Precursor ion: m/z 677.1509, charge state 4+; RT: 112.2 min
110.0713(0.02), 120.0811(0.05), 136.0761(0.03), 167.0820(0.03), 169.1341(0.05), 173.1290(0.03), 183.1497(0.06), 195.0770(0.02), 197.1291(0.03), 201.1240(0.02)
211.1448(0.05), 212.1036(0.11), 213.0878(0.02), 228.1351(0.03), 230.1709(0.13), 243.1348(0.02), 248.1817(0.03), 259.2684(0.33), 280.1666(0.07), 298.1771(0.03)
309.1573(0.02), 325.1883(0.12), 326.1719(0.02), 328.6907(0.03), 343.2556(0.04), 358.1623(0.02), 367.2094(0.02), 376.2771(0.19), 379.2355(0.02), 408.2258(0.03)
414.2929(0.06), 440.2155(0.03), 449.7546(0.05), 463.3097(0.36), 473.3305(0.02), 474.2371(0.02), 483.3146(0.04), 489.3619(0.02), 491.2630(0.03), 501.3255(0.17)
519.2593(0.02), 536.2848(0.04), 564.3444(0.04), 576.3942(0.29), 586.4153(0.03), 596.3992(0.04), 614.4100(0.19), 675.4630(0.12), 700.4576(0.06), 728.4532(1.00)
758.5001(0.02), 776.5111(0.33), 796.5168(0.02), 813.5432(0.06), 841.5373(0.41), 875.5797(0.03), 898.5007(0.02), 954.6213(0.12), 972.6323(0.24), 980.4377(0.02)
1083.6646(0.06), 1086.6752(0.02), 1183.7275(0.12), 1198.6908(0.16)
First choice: (+229.16)-LASLNILEDPLNPNPVTVLSK(+229.16)
Chance of being right: 0.99
Also possible: none close
PTMs: a TMT 6/10/11-plex tag on the N-terminus and a TMT 6/10/11-plex tag on K21
Formula: C117[13C]8H211N27[15N]2O36
Calculated monoisotopic mass: 2704.5781 Da
Precursor error: -1.3 ppm
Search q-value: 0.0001
Protein match: Putative adenine deaminase YerA (yerA, O34909)
Location: 338-358
Measured neutral mass: 2704.574 Da
Peaks accounted for:
110.0713(0.02) ?, 120.0811(0.05) ?, 136.0761(0.03) ?, 167.0820(0.03) ?, 169.1341(0.05) internal PV-CO, 173.1290(0.03) internal SL-CO, 183.1497(0.06) internal PL-CO, 195.0770(0.02) ?, 197.1291(0.03) internal PV, 201.1240(0.02) internal SL
211.1448(0.05) internal PL, 212.1036(0.11) internal NP, 213.0878(0.02) internal DP, 228.1351(0.03) internal LN, 230.1709(0.13) intact tag, 243.1348(0.02) internal LE, 248.1817(0.03) ?, 259.2684(0.33) ?, 280.1666(0.07) internal PVT-H2O, 298.1771(0.03) internal PVT
309.1573(0.02) internal PNP, 325.1883(0.12) internal PLN, 326.1719(0.02) internal DPL, 328.6907(0.03) ?, 343.2556(0.04) b1, 358.1623(0.02) internal LED, 367.2094(0.02) ?, 376.2771(0.19) y1, 379.2355(0.02) ?, 408.2258(0.03) internal PNPV
414.2929(0.06) b2, 440.2155(0.03) internal DPLN, 449.7546(0.05) ?, 463.3097(0.36) y2, 473.3305(0.02) a3, 474.2371(0.02) ?, 483.3146(0.04) b3-H2O, 489.3619(0.02) ?, 491.2630(0.03) ?, 501.3255(0.17) b3
519.2593(0.02) ?, 536.2848(0.04) internal PLNPN, 564.3444(0.04) ?, 576.3942(0.29) y3, 586.4153(0.03) a4, 596.3992(0.04) b4-H2O, 614.4100(0.19) b4, 675.4630(0.12) y4, 700.4576(0.06) a5, 728.4532(1.00) b5
758.5001(0.02) y5-H2O, 776.5111(0.33) y5, 796.5168(0.02) ?, 813.5432(0.06) a6, 841.5373(0.41) b6, 875.5797(0.03) y6, 898.5007(0.02) ?, 954.6213(0.12) b7, 972.6323(0.24) y7, 980.4377(0.02) ?
1083.6646(0.06) b8, 1086.6752(0.02) y8, 1183.7275(0.12) y9, 1198.6908(0.16) b9

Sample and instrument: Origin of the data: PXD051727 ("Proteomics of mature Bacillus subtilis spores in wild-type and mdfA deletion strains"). The sample under study is from Bacillus subtilis PY79. Sample conditions: strain: PY79; material: mature spores; extract: high pH reversed-phase peptide fraction; fraction: 6. The enzyme used for digestion was trypsin. For these measurements the instrument was Orbitrap Fusion.